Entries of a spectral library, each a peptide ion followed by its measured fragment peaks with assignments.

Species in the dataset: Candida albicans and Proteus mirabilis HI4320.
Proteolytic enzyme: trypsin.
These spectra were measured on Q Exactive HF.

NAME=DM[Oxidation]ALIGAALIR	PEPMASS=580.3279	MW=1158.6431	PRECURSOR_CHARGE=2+
m/e | Relative intensity | assignment
:-: | :-: | :-:
120.081 | 81 | 
129.103 | 37 | 
136.075 | 37 | 
151.568 | 15 | 
155.082 | 20 | 
156.385 | 15 | 
157.133 | 39 | AL-CO internal
159.076 | 19 | 
169.134 | 26 | 
171.077 | 23 | 
175.119 | 94 | y1
182.045 | 68 | 
183.150 | 26 | 
185.128 | 49 | AL internal
191.118 | 32 | 
216.312 | 35 | 
242.114 | 21 | 
263.069 | 100 | b2
268.165 | 19 | 
270.111 | 19 | 
271.179 | 16 | y2-NH3
334.106 | 93 | b3
585.967 | 16 | 
600.385 | 93 | y6
690.388 | 29 | 
713.471 | 81 | y7
714.464 | 19 | 
786.435 | 29 | 
826.541 | 29 | y8
897.584 | 39 | y9
ID confidence: secure, 99%

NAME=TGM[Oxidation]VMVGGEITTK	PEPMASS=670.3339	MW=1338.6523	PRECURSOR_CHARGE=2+
m/e | Relative intensity | assignment
:-: | :-: | :-:
120.081 | 25 | 
124.040 | 7 | 
129.102 | 100 | y1-H2O
130.086 | 28 | y1-NH3
130.927 | 6 | 
136.063 | 12 | 
136.076 | 20 | 
147.113 | 46 | y1
152.057 | 32 | 
155.118 | 6 | 
159.076 | 13 | b2
169.133 | 6 | 
175.119 | 19 | 
185.128 | 7 | 
187.071 | 6 | 
199.108 | 9 | 
205.065 | 8 | 
215.139 | 15 | 
216.134 | 10 | 
218.777 | 7 | 
219.116 | 7 | 
227.104 | 6 | 
234.146 | 26 | 
240.135 | 13 | 
242.114 | 11 | b3-CH4SO
244.093 | 10 | GGE internal
247.113 | 9 | 
248.160 | 8 | y2
261.158 | 6 | 
262.151 | 22 | 
267.115 | 10 | 
270.108 | 6 | 
291.166 | 15 | 
302.835 | 9 | 
304.131 | 6 | GM[Oxidation]V internal
306.111 | 36 | b3
344.129 | 8 | 
348.187 | 53 | 
349.208 | 21 | y3
377.187 | 9 | a4
383.204 | 14 | 
405.181 | 9 | b4
447.256 | 21 | 
458.230 | 8 | 
460.225 | 8 | 
462.293 | 10 | y4
472.221 | 7 | b5-CH4SO
577.290 | 8 | 
623.313 | 10 | 
705.377 | 34 | y7
781.409 | 38 | 
793.406 | 7 | 
804.441 | 20 | y8
866.493 | 29 | 
894.484 | 32 | 
935.489 | 11 | y9
936.494 | 11 | y9 M+1
958.547 | 6 | 
965.560 | 23 | 
993.549 | 10 | 
1033.504 | 6 | 
1034.572 | 9 | y10
1050.562 | 7 | 
1107.593 | 9 | 
ID confidence: secure, 99%

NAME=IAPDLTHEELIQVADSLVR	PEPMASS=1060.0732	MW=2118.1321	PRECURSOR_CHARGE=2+
m/e | Relative intensity | assignment
:-: | :-: | :-:
120.081 | 11 | 
157.134 | 16 | a2
175.119 | 50 | y1
185.092 | 9 | PD-CO internal
185.129 | 22 | b2
197.129 | 10 | LT-H2O internal
213.087 | 72 | PD internal
215.139 | 10 | LT internal
239.114 | 18 | TH internal
243.135 | 11 | EL internal
244.093 | 19 | 
257.160 | 10 | y2-NH3
258.108 | 20 | 
267.109 | 16 | HE internal
284.123 | 13 | APD internal
298.103 | 10 | 
298.176 | 9 | 
299.172 | 12 | 
315.130 | 16 | 
326.171 | 38 | PDL internal
343.199 | 10 | 
357.178 | 20 | 
368.158 | 12 | THE internal
383.192 | 14 | 
397.208 | 14 | b4
409.206 | 22 | 
427.219 | 17 | PDLT internal
428.214 | 24 | 
474.304 | 100 | y4
487.255 | 9 | 
496.275 | 13 | 
509.238 | 10 | HEEL internal
536.282 | 12 | 
541.298 | 10 | 
564.278 | 16 | PDLTH internal
589.328 | 14 | y5
610.286 | 10 | 
621.352 | 10 | 
660.369 | 30 | y6
693.322 | 17 | PDLTHE internal
755.408 | 10 | 
759.439 | 26 | y7
822.362 | 13 | 
870.474 | 10 | y8-NH3
877.442 | 11 | b8
887.496 | 44 | y8
908.486 | 18 | 
935.442 | 11 | 
968.503 | 14 | 
1000.583 | 45 | y9
1001.570 | 19 | 
1006.482 | 10 | b9
1113.667 | 33 | y10
1119.557 | 12 | 
1121.530 | 12 | 
1242.708 | 40 | y11
1371.747 | 42 | y12
1394.621 | 17 | 
1465.674 | 22 | 
1466.654 | 16 | 
1508.810 | 34 | y13
1578.737 | 9 | 
1579.757 | 10 | 
1609.822 | 17 | 
ID confidence: secure, 99%